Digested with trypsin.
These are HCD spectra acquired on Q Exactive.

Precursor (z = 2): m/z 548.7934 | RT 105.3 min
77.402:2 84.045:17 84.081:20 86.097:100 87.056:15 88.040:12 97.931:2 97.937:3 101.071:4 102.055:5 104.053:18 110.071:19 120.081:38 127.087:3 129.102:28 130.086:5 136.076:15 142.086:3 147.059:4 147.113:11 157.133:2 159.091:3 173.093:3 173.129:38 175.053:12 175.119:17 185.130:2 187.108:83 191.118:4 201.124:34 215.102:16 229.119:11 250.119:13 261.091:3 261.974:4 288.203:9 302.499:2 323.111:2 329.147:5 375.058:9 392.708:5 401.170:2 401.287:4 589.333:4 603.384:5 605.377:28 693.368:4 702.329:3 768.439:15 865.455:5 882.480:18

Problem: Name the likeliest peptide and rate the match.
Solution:
  DVNYGFLLR | 99%

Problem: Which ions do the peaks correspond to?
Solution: 86.10 (imm. L/I), 87.06 (imm. N), 88.04 (a1), 120.08 (imm. F), 136.08 (imm. Y), 175.12 (y1), 187.11 (a2), 215.10 (b2), 288.20 (y2), 329.15 (b3), 401.29 (y3), 605.38 (y5), 768.44 (y6), 865.46 (y7-17), 882.48 (y7)